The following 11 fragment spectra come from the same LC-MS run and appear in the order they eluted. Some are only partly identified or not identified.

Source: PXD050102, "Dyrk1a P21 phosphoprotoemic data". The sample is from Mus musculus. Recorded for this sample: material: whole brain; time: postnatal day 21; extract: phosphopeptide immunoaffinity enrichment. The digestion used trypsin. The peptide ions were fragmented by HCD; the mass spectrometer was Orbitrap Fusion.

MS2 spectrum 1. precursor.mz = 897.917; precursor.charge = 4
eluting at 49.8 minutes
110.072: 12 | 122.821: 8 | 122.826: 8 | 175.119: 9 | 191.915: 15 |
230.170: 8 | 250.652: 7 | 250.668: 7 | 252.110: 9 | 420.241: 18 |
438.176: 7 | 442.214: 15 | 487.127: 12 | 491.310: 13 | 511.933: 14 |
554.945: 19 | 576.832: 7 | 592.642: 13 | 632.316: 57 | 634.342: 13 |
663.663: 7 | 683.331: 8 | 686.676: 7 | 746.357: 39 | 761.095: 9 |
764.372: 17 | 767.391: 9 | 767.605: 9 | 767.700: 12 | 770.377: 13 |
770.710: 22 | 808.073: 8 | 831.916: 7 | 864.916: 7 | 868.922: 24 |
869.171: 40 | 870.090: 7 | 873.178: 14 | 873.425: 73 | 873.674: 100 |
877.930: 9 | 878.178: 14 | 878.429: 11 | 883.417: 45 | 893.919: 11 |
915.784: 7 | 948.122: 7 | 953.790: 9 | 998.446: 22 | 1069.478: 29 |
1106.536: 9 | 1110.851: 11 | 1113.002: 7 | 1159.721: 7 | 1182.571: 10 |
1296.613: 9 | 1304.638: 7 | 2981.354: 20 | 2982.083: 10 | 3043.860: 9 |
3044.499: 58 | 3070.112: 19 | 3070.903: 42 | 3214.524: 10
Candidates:
  (+304.21)-DGS(+79.97)SK(+304.21)SDHEELSGSSTNLADHNPSSWR	low, 45%
  (+304.21)-DGSS(+79.97)K(+304.21)SDHEELSGSSTNLADHNPSSWR	very low, 30%
  (+304.21)-DGSSK(+304.21)S(+79.97)DHEELSGSSTNLADHNPSSWR	very low, 20%
Species: Mus musculus
Measured neutral mass: 3587.639 Da
Peak identities (top candidate): 110.07 -> imm. H, 175.12 -> y1, 420.24 -> b1, 438.18 -> internal ADHN, 442.21 -> y7^2, 576.83 -> b6-98^2, 632.32 -> y5, 634.34 -> b7-98^2, 683.33 -> b7^2, 746.36 -> y6, 767.39 -> b9-98^2, 831.92 -> b10-98^2, 873.43 -> p-98^4, 873.67 -> p-98^4 iso1, 883.42 -> y7, 998.45 -> y8, 1069.48 -> y9, 1182.57 -> y10, 1296.61 -> y11, 1304.64 -> b20-98^2

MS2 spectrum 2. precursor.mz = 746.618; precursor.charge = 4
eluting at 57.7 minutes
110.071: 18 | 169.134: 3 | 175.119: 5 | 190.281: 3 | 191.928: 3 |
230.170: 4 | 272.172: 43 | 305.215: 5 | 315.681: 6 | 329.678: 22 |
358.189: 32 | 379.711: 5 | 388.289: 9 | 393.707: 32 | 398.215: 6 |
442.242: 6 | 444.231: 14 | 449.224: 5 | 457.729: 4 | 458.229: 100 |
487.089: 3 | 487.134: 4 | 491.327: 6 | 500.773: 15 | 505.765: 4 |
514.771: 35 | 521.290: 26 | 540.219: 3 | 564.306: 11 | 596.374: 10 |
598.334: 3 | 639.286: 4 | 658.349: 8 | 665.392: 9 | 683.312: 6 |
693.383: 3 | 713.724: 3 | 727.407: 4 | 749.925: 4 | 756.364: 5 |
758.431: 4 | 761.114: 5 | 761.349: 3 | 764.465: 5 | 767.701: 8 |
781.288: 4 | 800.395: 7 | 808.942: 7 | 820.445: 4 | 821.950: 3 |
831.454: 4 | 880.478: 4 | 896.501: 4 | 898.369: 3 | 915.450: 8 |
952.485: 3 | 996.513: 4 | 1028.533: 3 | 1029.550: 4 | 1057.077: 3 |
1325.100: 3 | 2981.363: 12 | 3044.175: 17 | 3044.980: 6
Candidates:
  (+304.21)-TDHGAEIVYK(+304.21)S(+79.97)PVVSGDTS(+79.97)PR	high, 90%
Calculated mass: 2982.4386 Da
Species: Mus musculus
Measured neutral mass: 2982.443 Da
Peak identities: 110.07 -> imm. H, 175.12 -> y1, 272.17 -> y2, 305.22 -> cleaved tag, 329.68 -> b3^2, 358.19 -> b4^2, 393.71 -> b5^2, 442.24 -> y4-98, 449.22 -> b6-18^2, 458.23 -> b6^2, 505.77 -> b7-18^2, 514.77 -> b7^2, 521.29 -> b2, 540.22 -> y4, 564.31 -> b8^2, 596.37 -> internal YK(+304.21), 658.35 -> b3, 781.29 -> y7-18, 800.40 -> y8-98, 896.50 -> b11-98^2, 898.37 -> y8, 915.45 -> b6, 996.51 -> y10-98, 1028.53 -> b7

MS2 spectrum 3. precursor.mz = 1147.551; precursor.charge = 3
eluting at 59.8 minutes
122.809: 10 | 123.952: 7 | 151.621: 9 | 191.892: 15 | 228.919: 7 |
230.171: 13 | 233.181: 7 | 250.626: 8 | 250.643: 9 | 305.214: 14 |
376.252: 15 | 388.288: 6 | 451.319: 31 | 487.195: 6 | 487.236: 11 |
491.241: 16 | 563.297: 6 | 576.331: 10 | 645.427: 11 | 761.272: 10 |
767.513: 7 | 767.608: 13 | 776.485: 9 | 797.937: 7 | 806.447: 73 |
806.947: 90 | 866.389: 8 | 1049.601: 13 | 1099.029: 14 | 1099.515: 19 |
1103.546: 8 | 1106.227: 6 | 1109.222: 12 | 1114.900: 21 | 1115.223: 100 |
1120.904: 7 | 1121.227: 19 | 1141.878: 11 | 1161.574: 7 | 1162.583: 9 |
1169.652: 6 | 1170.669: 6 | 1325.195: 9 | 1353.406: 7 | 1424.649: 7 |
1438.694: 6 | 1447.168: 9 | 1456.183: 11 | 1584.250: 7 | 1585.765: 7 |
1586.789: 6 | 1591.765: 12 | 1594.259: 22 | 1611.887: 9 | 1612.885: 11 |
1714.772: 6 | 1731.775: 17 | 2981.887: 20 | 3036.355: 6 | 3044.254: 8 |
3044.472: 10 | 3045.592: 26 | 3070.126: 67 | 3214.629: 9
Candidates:
  (+304.21)-AAES(+79.97)SEESQSNSHTPPRPDC(+57.02)LPLDK(+304.21)	very low, 35%
  (+304.21)-AAESS(+79.97)EESQSNSHTPPRPDC(+57.02)LPLDK(+304.21)	very low, 20%
  (+304.21)-AAESSEESQSNSHT(+79.97)PPRPDC(+57.02)LPLDK(+304.21)	very low, 15%
  (+304.21)-AAESSEESQSNS(+79.97)HTPPRPDC(+57.02)LPLDK(+304.21)	very low, 10%
Species: Mus musculus
Measured neutral mass: 3439.631 Da
Peak identities (top candidate): 305.21 -> cleaved tag, 376.25 -> b1, 451.32 -> y1, 563.30 -> internal PPRPD, 576.33 -> b3, 776.49 -> y4, 797.94 -> y11-17^2, 806.45 -> y11^2, 806.95 -> y11^2 iso1, 866.39 -> b14-98^2, 1049.60 -> y6, 1114.90 -> p-98^3, 1141.88 -> p-17^3, 1424.65 -> y22-17^2, 1611.89 -> y11, 1612.89 -> y11 iso1, 1731.78 -> b14-98

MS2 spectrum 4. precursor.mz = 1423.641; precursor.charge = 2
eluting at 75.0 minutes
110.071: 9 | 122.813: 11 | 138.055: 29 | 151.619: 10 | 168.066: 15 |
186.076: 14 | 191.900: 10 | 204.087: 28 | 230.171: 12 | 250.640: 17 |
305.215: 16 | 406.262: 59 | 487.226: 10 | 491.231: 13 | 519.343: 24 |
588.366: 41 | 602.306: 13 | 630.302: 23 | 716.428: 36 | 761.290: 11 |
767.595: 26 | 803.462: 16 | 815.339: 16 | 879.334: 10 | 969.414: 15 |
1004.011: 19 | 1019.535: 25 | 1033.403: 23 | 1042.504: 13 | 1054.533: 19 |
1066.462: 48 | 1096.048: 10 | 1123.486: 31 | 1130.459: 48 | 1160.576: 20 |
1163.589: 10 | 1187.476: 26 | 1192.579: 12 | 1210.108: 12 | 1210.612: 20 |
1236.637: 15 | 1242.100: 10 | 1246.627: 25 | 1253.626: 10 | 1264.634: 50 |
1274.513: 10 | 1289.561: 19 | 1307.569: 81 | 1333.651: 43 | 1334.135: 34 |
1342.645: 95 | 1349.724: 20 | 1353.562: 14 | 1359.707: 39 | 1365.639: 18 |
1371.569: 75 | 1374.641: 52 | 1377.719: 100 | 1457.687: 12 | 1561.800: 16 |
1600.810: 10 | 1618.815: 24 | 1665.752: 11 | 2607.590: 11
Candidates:
  (+304.21)-TLS(+79.97)QSSESGTLPSGPPGHTM(+15.99)EVSC(+57.02)	high, 85%
  (+304.21)-TLSQS(+79.97)SESGTLPSGPPGHTM(+15.99)EVSC(+57.02)	very low, 5%
Calculated mass: 2845.2472 Da
Species: Mus musculus
Measured neutral mass: 2845.267 Da
Peak identities (top candidate): 110.07 -> imm. H, 305.22 -> cleaved tag, 406.26 -> b1, 519.34 -> b2, 588.37 -> b3-98, 716.43 -> b4-98, 803.46 -> b5-98, 815.34 -> y7-64, 879.33 -> y7, 969.41 -> y9-64, 1004.01 -> b18-98^2, 1019.54 -> b7-98, 1033.40 -> y9, 1054.53 -> b19-98^2, 1066.46 -> y10-64, 1123.49 -> y11-64, 1130.46 -> y10, 1163.59 -> b9-98, 1187.48 -> y11, 1192.58 -> b21-98^2, 1242.10 -> b22-98^2, 1264.63 -> b10-98, 1274.51 -> y12, 1307.57 -> y13-64, 1353.56 -> y13-18, 1371.57 -> y13, 1374.64 -> p-98^2, 1377.72 -> b11-98, 1457.69 -> b11-18, 1561.80 -> b13-98, 1618.82 -> b14-98, 1665.75 -> y17-64

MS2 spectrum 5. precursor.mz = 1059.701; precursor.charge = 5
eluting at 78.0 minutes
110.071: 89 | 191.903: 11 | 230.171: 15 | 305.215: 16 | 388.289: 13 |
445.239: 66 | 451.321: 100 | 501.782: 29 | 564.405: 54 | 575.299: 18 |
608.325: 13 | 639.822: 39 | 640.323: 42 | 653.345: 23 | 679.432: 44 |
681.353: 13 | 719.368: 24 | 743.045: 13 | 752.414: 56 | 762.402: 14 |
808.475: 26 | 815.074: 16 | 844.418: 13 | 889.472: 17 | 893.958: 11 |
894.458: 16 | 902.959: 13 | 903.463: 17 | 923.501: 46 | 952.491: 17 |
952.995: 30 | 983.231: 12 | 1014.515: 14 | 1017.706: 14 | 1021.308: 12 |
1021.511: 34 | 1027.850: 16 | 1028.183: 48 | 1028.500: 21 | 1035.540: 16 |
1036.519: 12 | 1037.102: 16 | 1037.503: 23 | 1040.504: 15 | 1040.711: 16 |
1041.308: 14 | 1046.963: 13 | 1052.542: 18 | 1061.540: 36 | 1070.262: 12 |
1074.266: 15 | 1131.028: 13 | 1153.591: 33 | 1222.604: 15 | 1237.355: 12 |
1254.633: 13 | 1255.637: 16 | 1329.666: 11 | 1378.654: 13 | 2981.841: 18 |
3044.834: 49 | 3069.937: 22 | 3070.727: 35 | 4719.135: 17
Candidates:
  (+304.21)-SSSSVHLM(+15.99)EPQTTVVHNATDGIK(+304.21)GS(+79.97)TES(+79.97)C(+57.02)NTTTEDEDLK(+304.21)	very low, 10%
  (+304.21)-SSSSVHLM(+15.99)EPQT(+79.97)TVVHNATDGIK(+304.21)GS(+79.97)TESC(+57.02)NTTTEDEDLK(+304.21)	very low, 5%
  (+304.21)-SSSSVHLM(+15.99)EPQT(+79.97)TVVHNATDGIK(+304.21)GSTES(+79.97)C(+57.02)NTTTEDEDLK(+304.21)	very low, 5%
  (+304.21)-SSSSVHLM(+15.99)EPQTT(+79.97)VVHNATDGIK(+304.21)GS(+79.97)TESC(+57.02)NTTTEDEDLK(+304.21)	very low, 5%
Measured neutral mass: 5293.469 Da
Peak identities (top candidate): 110.07 -> imm. H, 305.22 -> cleaved tag, 445.24 -> b6^2, 451.32 -> y1, 501.78 -> b7^2, 564.41 -> y2, 575.30 -> b8^2, 639.82 -> b9^2, 640.32 -> b9^2 iso1, 653.35 -> b4, 679.43 -> y3, 752.41 -> b5, 808.48 -> y4, 844.42 -> b13-18^2, 889.47 -> b6, 893.96 -> b14-18^2, 894.46 -> b14-18^2 iso1, 902.96 -> b14^2, 903.46 -> b14^2 iso1, 923.50 -> y5, 952.49 -> b15^2, 953.00 -> b15^2 iso1, 1052.54 -> y6, 1153.59 -> y7, 1254.63 -> y8, 1255.64 -> y8 iso1

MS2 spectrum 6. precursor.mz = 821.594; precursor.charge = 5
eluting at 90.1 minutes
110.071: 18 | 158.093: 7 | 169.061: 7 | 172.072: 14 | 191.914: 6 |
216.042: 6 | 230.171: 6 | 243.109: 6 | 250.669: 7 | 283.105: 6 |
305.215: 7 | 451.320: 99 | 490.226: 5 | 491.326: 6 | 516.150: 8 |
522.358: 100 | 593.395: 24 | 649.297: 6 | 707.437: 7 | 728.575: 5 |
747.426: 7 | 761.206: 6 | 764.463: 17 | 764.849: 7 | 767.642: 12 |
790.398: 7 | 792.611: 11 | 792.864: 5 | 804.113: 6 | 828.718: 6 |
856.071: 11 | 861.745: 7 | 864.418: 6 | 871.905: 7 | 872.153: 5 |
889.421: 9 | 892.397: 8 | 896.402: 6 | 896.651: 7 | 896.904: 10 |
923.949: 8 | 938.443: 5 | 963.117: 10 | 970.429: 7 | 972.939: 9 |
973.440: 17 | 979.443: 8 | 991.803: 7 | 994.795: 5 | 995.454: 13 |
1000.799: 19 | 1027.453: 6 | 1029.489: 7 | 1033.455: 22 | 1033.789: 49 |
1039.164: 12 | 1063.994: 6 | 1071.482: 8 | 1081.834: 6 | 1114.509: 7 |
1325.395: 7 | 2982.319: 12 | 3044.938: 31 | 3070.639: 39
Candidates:
  (+304.21)-YSGHDDLIRS(+79.97)DVSDIS(+79.97)THTVTYGNIEGNAAK(+304.21)	moderate, 80%
  (+304.21)-YSGHDDLIRS(+79.97)DVSDIST(+79.97)HTVTYGNIEGNAAK(+304.21)	very low, 5%
  (+304.21)-YSGHDDLIRSDVS(+79.97)DIS(+79.97)THTVTYGNIEGNAAK(+304.21)	very low, 5%
Species: Mus musculus
Measured neutral mass: 4102.934 Da
Peak identities (top candidate): 110.07 -> imm. H, 172.07 -> internal GN, 243.11 -> internal GNA, 305.22 -> cleaved tag, 451.32 -> y1, 490.23 -> b6^2, 522.36 -> y2, 593.40 -> y3, 707.44 -> y4, 747.43 -> y5-17, 764.46 -> y5, 864.42 -> b5, 871.91 -> b12^2, 923.95 -> b14-98^2, 972.94 -> b14^2, 973.44 -> b14^2 iso1, 979.44 -> b6, 1029.49 -> b15^2, 1033.46 -> b24^3, 1033.79 -> b24^3 iso1, 1063.99 -> b16-98^2, 1114.51 -> b17-98^2

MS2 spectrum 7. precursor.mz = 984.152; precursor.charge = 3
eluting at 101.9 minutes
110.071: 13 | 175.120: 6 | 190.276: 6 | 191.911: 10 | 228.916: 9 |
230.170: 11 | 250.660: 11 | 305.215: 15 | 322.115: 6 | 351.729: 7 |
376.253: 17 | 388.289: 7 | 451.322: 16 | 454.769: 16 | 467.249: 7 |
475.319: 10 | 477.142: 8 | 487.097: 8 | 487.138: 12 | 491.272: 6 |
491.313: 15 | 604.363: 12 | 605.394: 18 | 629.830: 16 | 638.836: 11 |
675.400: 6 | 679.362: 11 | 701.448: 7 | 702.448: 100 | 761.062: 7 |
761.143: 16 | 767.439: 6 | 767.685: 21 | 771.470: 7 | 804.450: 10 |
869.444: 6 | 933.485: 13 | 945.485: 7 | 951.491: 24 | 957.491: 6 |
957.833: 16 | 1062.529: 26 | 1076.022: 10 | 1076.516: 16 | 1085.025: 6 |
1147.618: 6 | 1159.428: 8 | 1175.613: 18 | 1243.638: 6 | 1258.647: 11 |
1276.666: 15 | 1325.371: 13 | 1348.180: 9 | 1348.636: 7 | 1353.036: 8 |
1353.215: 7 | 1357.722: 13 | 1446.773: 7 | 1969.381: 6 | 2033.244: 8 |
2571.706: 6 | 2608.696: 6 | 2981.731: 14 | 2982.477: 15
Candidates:
  (+304.21)-AVEAEEELTVAYGYDHS(+79.97)PPGK(+304.21)	very high, 99%
Calculated mass: 2949.4294 Da
Species: Mus musculus
Measured neutral mass: 2949.434 Da
Peak identities: 110.07 -> imm. H, 305.22 -> cleaved tag, 351.73 -> y4^2, 376.25 -> b1, 451.32 -> y1, 454.77 -> y6-98^2, 475.32 -> b2, 491.31 -> y2-17, 604.36 -> b3, 605.39 -> y3, 675.40 -> b4, 702.45 -> y4, 771.47 -> y5-98, 804.45 -> b5, 869.44 -> y5, 933.49 -> b6, 951.49 -> p-98^3, 1062.53 -> b7, 1076.02 -> b17-98^2, 1076.52 -> b17-98^2 iso1, 1147.62 -> a8, 1175.61 -> b8, 1243.64 -> y9-98, 1258.65 -> b9-18, 1276.67 -> b9, 1357.72 -> b10-18, 1446.77 -> b11

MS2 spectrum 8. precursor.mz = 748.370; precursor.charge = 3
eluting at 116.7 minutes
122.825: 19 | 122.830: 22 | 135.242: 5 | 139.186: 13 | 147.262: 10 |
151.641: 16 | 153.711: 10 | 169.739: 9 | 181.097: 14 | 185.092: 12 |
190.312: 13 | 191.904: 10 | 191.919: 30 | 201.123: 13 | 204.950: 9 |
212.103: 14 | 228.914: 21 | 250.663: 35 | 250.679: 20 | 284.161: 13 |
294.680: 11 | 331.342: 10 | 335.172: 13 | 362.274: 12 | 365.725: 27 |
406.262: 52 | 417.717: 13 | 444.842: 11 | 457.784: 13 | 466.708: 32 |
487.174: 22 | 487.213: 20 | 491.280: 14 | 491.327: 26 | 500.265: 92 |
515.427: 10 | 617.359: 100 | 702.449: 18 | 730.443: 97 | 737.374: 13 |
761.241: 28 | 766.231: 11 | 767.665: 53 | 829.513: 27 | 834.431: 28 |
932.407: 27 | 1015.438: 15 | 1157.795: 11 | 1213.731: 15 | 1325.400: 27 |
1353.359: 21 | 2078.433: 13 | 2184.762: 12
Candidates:
  (+304.21)-TPNIVTTVT(+79.97)PPGT(+79.97)PPMR	moderate, 75%
  (+304.21)-TPNIVTT(+79.97)VTPPGT(+79.97)PPMR	very low, 10%
  (+304.21)-TPNIVT(+79.97)TVTPPGT(+79.97)PPMR	very low, 10%
Species: Mus musculus
Measured neutral mass: 2242.088 Da
Peak identities (top candidate): 201.12 -> internal VT, 212.10 -> internal PN, 406.26 -> b1, 417.72 -> y8-98^2, 466.71 -> y8^2, 500.27 -> y4, 617.36 -> b3, 702.45 -> a4, 730.44 -> b4, 737.37 -> y7-98, 829.51 -> b5, 834.43 -> y8-98, 932.41 -> y8, 1015.44 -> y9-98

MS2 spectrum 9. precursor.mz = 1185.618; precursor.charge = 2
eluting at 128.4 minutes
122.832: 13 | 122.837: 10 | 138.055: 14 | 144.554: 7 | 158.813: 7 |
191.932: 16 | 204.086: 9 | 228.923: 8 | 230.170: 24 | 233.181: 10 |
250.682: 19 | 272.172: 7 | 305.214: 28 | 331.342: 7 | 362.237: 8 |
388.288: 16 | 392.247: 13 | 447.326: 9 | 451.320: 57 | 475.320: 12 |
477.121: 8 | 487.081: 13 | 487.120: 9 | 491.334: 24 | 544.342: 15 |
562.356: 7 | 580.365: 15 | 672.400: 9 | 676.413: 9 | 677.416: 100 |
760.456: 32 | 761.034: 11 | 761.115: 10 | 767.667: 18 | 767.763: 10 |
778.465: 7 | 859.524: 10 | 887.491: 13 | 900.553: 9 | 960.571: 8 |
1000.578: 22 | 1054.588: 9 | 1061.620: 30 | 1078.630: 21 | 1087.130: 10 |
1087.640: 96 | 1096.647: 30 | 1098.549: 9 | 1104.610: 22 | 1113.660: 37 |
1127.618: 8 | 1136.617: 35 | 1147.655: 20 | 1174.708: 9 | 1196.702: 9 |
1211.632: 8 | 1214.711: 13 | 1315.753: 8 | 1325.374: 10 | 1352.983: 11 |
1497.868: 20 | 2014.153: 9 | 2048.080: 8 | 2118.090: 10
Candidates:
  (+304.21)-GIS(+79.97)QTNLITTVT(+79.97)PEK(+304.21)	moderate, 80%
  (+304.21)-GISQT(+79.97)NLITTVT(+79.97)PEK(+304.21)	very low, 15%
Measured neutral mass: 2369.221 Da
Peak identities (top candidate): 305.21 -> cleaved tag, 362.24 -> b1, 447.33 -> a2, 451.32 -> y1, 475.32 -> b2, 544.34 -> b3-98, 562.36 -> y2-18, 580.37 -> y2, 672.40 -> b4-98, 677.42 -> y3, 760.46 -> y4-98, 859.52 -> y5-98, 887.49 -> b6-98, 960.57 -> y6-98, 1000.58 -> b7-98, 1061.62 -> y7-98, 1098.55 -> b7, 1113.66 -> b8-98, 1136.62 -> p-98^2, 1174.71 -> y8-98, 1211.63 -> b8, 1214.71 -> b9-98, 1315.75 -> b10-98

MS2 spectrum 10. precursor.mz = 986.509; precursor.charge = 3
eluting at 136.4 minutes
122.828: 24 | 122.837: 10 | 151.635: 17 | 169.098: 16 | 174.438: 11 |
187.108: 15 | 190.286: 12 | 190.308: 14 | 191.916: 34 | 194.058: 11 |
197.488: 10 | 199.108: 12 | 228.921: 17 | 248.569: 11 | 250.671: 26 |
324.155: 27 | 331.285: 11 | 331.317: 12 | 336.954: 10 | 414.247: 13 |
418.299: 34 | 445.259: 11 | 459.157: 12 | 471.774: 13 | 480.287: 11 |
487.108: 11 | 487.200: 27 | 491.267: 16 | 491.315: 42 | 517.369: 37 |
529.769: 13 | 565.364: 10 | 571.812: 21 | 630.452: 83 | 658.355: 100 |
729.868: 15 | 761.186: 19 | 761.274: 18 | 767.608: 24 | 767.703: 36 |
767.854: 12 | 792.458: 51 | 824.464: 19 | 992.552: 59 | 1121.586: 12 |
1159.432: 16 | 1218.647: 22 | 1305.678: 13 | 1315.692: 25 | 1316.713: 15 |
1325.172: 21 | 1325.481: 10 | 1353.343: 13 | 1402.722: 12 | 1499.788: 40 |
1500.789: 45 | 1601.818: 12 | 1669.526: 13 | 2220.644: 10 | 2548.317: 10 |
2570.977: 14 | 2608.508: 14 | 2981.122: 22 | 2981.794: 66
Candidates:
  (+304.21)-LFGTS(+79.97)PAAEVTPSPPEPAPALEAPAR	moderate, 65%
  (+304.21)-LFGT(+79.97)SPAAEVTPSPPEPAPALEAPAR	very low, 20%
Species: Mus musculus
Measured neutral mass: 2956.505 Da
Peak identities (top candidate): 324.16 -> internal PPE, 414.25 -> y4, 418.30 -> b1, 565.36 -> b2, 658.36 -> y13^2, 792.46 -> b5-98, 824.46 -> y8, 992.55 -> y10, 1121.59 -> y11, 1218.65 -> y12, 1315.69 -> y13, 1402.72 -> y14, 1499.79 -> y15, 1500.79 -> y15 iso1

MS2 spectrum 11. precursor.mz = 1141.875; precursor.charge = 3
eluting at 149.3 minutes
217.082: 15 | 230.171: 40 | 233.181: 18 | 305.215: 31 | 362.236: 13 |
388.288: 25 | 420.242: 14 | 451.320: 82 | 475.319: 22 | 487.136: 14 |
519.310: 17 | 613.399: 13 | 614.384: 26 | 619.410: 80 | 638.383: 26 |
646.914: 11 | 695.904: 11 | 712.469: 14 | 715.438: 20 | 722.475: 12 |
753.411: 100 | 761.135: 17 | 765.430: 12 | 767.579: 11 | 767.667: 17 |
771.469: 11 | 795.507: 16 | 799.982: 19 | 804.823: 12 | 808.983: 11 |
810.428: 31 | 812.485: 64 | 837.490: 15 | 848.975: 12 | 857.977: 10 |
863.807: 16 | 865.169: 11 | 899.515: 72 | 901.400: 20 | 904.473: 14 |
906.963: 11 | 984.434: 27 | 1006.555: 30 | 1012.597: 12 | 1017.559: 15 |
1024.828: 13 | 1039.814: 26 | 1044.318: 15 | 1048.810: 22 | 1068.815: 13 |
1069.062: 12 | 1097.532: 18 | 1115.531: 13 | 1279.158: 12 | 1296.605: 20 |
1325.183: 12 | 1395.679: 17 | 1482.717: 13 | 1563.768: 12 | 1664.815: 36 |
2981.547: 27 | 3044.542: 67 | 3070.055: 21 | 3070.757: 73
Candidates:
  (+304.21)-SNS(+79.97)DITISELDVDSFDEC(+57.02)ISPTYK(+304.21)	moderate, 75%
  (+304.21)-S(+79.97)NSDITISELDVDSFDEC(+57.02)ISPTYK(+304.21)	very low, 15%
Species: Mus musculus
Measured neutral mass: 3422.603 Da
Peak identities (top candidate): 305.22 -> cleaved tag, 451.32 -> y1, 614.38 -> y2, 715.44 -> y3, 812.49 -> y4, 899.52 -> y5, 901.40 -> b5, 904.47 -> b6-98, 984.43 -> b6-18, 1012.60 -> y6, 1017.56 -> b7-98, 1115.53 -> b7, 1563.77 -> y10